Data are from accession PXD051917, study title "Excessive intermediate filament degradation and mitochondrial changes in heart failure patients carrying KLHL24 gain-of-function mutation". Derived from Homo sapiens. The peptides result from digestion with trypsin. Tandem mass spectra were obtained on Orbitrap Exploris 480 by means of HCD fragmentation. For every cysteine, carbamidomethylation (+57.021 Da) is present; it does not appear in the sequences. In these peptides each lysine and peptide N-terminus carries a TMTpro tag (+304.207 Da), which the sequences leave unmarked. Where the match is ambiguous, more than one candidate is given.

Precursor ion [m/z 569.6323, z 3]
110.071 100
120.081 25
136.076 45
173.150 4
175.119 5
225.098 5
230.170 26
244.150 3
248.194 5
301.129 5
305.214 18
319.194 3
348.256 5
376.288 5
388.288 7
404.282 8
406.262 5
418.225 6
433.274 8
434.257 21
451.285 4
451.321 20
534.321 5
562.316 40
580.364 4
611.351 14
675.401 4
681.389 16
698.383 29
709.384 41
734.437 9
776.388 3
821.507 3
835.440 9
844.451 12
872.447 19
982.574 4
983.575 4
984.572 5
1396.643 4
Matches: {"EQFYHSCK": "99%"}
Modified residues: only the fixed ones; Formula: C64[13C]14H117N15[15N]4O21S; Calculated mass: 1705.8743 Da; Precursor mass error: +0.4 ppm; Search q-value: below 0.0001; Observed mass: 1705.875 Da
Ions assigned: y1 at 451.321, y2 at 611.351, y3 at 698.383, y4 at 835.440, y4++ at 418.225, b1 at 434.257, b2 at 562.316, b3 at 709.384, b4 at 872.447, a1 at 406.262, a2 at 534.321, a3 at 681.389, a4 at 844.451, internal HS at 225.098, internal YH at 301.129, Imm-H at 110.071, Imm-F at 120.081, Imm-Y at 136.076, whole tag at 305.214